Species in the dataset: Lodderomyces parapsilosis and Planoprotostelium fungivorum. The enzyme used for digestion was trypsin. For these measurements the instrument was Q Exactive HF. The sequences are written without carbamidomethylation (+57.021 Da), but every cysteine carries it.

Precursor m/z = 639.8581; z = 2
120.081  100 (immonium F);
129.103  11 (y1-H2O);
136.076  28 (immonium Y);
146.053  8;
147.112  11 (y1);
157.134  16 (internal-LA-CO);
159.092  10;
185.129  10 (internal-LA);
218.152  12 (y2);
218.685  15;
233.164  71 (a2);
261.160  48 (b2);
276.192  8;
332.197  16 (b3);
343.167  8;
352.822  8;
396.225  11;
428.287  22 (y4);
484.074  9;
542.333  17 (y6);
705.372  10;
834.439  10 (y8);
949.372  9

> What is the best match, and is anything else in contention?
  FLAIEYGGPLAK (0.99)

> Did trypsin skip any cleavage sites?
There are none.